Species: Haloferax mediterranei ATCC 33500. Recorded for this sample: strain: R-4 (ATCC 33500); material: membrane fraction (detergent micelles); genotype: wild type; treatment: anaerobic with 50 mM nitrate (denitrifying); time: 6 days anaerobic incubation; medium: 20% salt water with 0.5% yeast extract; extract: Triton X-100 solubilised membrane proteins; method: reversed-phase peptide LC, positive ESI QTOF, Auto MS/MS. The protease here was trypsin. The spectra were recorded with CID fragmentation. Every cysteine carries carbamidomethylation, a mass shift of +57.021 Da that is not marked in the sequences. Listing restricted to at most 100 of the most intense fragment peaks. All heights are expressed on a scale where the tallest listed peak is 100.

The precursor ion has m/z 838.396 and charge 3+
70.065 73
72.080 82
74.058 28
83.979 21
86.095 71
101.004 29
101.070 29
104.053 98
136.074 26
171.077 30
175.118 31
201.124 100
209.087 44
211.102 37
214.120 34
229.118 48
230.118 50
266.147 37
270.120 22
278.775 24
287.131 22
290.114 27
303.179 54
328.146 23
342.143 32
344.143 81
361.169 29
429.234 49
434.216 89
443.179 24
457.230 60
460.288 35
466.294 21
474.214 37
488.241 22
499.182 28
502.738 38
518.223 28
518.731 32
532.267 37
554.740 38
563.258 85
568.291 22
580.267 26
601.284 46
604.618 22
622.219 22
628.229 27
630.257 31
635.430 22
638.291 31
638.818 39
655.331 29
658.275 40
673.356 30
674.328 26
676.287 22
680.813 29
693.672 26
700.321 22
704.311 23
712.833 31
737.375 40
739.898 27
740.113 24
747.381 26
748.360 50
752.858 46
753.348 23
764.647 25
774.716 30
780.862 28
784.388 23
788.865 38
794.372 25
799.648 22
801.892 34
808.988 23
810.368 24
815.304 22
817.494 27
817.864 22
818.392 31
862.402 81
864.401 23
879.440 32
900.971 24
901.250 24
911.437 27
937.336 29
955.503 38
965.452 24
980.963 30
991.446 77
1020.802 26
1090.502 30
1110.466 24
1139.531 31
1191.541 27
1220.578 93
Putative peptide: EVMGTSAFAAATGQTVEDALEMQR, almost certain, 99%
Modified residues: none
Intensity explained: 30%
Bonds covered: 12 of 23
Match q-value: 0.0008
Source protein: Poly(3-hydroxyalkanoate) polymerase subunit PhaE (phaE, I3R9Z3)
Location: 106-129
Taxon: Haloferax mediterranei
Order taken from the database: E1-V2, M3-T5, S6-A7, F8-A10, A11-T15, A19-L20
Peaks accounted for:
72.080,imm. V
86.095,imm. L/I
101.070,imm. Q
104.053,imm. M
175.118,y1
201.124,a2
229.118,b2
290.114,int MGT
303.179,y2
342.143,b3-H2O
434.216,y3
518.223,b5
563.258,y4
658.275,b7-H2O
676.287,b7
747.381,y6
862.402,y7
965.452,b10
991.446,y8
1090.502,y9
Probable second peptide in the scan: LDDLPDEISEDLFR (2+), giving b3 344.143, b4 457.230, b8 911.437, y10 1220.578